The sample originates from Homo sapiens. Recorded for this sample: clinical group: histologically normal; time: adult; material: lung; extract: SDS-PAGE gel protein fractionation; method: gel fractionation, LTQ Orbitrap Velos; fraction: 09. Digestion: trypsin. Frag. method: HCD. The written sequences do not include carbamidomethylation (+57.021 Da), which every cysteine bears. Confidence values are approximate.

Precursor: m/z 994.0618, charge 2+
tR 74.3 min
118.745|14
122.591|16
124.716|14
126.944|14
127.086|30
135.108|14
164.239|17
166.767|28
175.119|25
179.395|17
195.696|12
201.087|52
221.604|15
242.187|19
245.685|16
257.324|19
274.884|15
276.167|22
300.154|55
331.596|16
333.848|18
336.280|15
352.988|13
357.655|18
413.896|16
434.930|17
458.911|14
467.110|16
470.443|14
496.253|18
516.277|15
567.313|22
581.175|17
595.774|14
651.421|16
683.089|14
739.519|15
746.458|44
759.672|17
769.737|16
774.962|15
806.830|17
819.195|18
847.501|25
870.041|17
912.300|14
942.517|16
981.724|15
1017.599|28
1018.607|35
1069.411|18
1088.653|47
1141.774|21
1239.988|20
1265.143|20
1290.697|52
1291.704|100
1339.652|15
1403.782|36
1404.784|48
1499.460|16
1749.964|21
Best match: EAVLK[Carbamyl]LSDAGITPLFLTR (0.90) or [Carbamyl]-EAVLKLSDAGITPLFLTR (0.05)
These differ only in where the modification sits.
Mods: carbamylation on K5
Chemical formula: C90H151N23O27
Share of listed intensity explained: 35%
From protein: Collagen alpha-3(VI) chain (COL6A3, P12111)
Protein positions: 2528-2545
Organism: Homo sapiens
Assignments under the best match:
b3	300.154
b2	201.087
y12	1290.697
y13 isotope	1404.784
y10	1088.653
y6	746.458
y13	1403.782
y9 isotope	1018.607
y9	1017.599
y1	175.119
y7	847.501
b5-17	567.313
y2	276.167